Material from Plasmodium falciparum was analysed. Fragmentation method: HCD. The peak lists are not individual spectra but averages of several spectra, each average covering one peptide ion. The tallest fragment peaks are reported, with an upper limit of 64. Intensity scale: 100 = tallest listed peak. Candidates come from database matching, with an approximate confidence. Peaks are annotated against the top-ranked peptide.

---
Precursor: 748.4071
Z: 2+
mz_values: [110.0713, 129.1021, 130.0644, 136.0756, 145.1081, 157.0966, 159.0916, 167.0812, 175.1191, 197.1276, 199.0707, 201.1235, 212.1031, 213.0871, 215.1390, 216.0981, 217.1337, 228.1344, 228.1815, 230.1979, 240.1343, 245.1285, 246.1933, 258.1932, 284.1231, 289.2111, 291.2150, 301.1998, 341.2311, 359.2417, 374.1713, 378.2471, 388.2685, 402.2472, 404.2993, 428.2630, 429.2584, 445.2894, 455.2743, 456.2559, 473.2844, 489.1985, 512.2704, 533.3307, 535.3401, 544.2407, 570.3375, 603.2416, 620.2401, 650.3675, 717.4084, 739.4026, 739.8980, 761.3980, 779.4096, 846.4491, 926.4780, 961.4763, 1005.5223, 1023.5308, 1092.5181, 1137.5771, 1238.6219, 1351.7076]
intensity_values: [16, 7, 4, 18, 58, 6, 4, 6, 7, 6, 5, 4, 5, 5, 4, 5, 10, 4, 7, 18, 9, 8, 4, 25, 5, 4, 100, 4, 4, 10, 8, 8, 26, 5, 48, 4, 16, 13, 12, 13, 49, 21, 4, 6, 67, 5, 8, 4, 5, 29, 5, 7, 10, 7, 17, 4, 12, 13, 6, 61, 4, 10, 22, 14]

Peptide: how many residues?
The peptide is 10 residues long.

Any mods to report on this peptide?
Yes - an iTRAQ 4-plex tag on the N-terminus and an iTRAQ 4-plex tag on K10.

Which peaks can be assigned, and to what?
y1 = 291.22; y2 = 404.30; y3 = 535.34; y4 = 650.37; y5 = 779.41; y6 = 926.48; y7 = 1023.53; y7^2 = 512.27; y8 = 1137.58; y9 = 1238.62; b1 = 258.19; b2 = 359.24; b3 = 473.28; b4 = 570.34; b5 = 717.41; b6 = 846.45; b7 = 961.48; b8 = 1092.52; y5-18 = 761.40; y7-18 = 1005.52; b2-18 = 341.23; b3-18 = 455.27; b3-17 = 456.26; a1 = 230.20; a3 = 445.29; precursor-18^2 = 739.40; precursor-17^2 = 739.90; int. NP = 212.10; int. TN = 216.10; int. PF-28 = 217.13; int. PF = 245.13; int. PFE = 374.17; int. PFED = 489.20; int. PFEDM = 620.24; intact tag = 145.11

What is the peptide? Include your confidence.
[+144.1021]-ITNPFEDMLK[+144.1021]
Confidence in the match: very strong